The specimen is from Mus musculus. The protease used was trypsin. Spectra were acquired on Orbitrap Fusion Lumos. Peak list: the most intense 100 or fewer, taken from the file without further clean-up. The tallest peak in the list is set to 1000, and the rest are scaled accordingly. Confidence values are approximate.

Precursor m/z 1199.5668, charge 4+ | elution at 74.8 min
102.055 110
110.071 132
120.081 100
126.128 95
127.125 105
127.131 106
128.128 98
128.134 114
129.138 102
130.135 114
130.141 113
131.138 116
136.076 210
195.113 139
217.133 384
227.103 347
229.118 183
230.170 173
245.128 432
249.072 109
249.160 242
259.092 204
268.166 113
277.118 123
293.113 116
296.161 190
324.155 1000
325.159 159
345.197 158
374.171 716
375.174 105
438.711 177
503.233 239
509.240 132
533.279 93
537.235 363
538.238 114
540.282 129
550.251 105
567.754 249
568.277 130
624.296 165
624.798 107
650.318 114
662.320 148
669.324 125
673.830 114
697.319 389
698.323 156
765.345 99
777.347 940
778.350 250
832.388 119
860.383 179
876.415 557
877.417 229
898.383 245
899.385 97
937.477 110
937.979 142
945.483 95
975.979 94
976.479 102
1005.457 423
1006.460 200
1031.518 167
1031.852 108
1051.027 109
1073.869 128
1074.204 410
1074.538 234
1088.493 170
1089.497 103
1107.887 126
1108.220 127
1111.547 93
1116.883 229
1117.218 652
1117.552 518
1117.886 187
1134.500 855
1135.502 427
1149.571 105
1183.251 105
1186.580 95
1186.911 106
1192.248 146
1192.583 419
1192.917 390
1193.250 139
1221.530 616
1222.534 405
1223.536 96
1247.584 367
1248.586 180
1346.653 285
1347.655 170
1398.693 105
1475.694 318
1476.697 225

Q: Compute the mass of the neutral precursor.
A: Neutral mass = 4 × (m/z − 1.00728) = 4794.238 Da.

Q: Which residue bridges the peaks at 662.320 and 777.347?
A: The interval measures 115.027 and matches aspartate (D), residue mass 115.027.

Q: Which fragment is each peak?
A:
y2 249.072
y7 898.383
y10 1221.530
b1 345.197
b3 533.279
b4 662.320
b5 777.347
b6 876.415
b7 1005.457
b8 1134.500
b9 1247.584
b10 1346.653
b11 1475.694
b16^2+ 975.979
b25^3+ 1073.869
b26^3+ 1116.883
b28^3+ 1192.248
internal PVA 268.166
internal PEP 324.155
internal EPF 374.171
internal PFEY 537.235
internal PEPPE 550.251
internal PPEPF 568.277
internal PFEYI 650.318
internal PPEPFE 697.319
internal PFEYID 765.345
imm E 102.055
imm H 110.071
imm F 120.081
imm Y 136.076
intact tag 230.170
tag reporter 126.128
tag reporter 127.125
tag reporter 127.131
tag reporter 128.128
tag reporter 128.134
tag reporter 129.138
tag reporter 130.135
tag reporter 130.141
tag reporter 131.138
internal PEP 13C 325.159
internal EPF 13C 375.174
internal PFEY 13C 538.238
internal PPEPFE 13C 698.323
b5 13C 778.350
b6 13C 877.417
y7 13C 899.385
b16^2+ 13C 976.479
b7 13C 1006.460
b25^3+ 13C 1074.204
b25^3+ 13C2 1074.538
b26^3+ 13C 1117.218
b26^3+ 13C2 1117.552
b26^3+ 13C3 1117.886
b8 13C 1135.502
b28^3+ 13C 1192.583
b28^3+ 13C2 1192.917
b28^3+ 13C3 1193.250
y10 13C 1222.534
y10 13C2 1223.536
b9 13C 1248.586
b10 13C 1347.655
b11 13C 1476.697

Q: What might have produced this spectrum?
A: (+229.16)-DTSEDVEELVEPVAAHGPK(+229.16)IEEEEQEPEPPEPFEYIDD (0.99)

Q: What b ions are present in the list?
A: b1, b3, b4, b5, b6, b7, b8, b9, b10, b11, b16, b25, b26 and b28.

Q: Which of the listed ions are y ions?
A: y2, y7 and y10.

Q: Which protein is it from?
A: 26S proteasome non-ATPase regulatory subunit 1 (Psmd1, Q3TXS7), residues 916 to 953; number of other genes with the same peptide: 1.

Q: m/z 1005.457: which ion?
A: Peak at m/z 1005.457, assigned b7: the first 7 residues (DTSEDVE), charge 1+.